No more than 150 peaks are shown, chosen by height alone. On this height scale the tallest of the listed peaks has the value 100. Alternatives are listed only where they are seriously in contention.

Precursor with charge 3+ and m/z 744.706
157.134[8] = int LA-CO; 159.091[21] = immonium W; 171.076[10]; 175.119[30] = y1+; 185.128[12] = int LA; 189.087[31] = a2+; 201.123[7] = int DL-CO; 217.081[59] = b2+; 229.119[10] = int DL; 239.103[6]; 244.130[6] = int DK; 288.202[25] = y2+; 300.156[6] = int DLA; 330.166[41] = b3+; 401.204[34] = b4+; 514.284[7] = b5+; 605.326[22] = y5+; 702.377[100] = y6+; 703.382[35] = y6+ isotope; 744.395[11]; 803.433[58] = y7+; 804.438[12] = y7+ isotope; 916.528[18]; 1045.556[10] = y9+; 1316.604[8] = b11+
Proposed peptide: TDLALDEWDKEITPSTELR [confident]
Modified residues: none | Molecular formula: C97H154N24O36 | Calculated mass: 2231.0958 Da | Intensity explained: 93% | Bond coverage: 11 of 18 | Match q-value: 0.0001 | Source protein: Uncharacterized protein YeaO (yeaO, P76243) | Position in protein: 33-51 | Organism: Escherichia coli | Order taken from the database: T1-D2, D6-K10, S15-E17

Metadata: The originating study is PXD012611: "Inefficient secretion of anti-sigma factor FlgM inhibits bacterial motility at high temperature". In terms of species, the sample is from Escherichia coli. Conditions of this sample: run type: fraction series; material: cells; pool: peptides of all growth temperatures (37°C and 42°C); extract: high pH reversed-phase peptide fraction. The proteins underwent trypsin digestion. Instrument for these spectra: Q Exactive.